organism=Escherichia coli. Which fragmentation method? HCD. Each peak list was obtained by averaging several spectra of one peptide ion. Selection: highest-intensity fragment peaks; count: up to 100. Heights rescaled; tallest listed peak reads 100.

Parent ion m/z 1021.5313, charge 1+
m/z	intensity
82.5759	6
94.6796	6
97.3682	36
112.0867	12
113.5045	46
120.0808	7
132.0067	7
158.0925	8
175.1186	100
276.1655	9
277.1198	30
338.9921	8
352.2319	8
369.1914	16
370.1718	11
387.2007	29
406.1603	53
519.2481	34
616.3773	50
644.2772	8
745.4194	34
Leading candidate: FEELVQTR 99%
Chemical formula: C45H72N12O15 | Monoisotopic mass: 1020.5240 Da | Explained intensity: 64% | Backbone bonds with an ion: 5 of 7 | From protein: Chaperone protein DnaK (dnaK, P0A6Y8)
Peak assignments: 175.1186 -> y1; 276.1655 -> y2; 616.3773 -> y5; 745.4194 -> y6; 277.1198 -> b2; 406.1603 -> b3; 519.2481 -> b4; 112.0867 -> imm R-NH3; 120.0808 -> imm F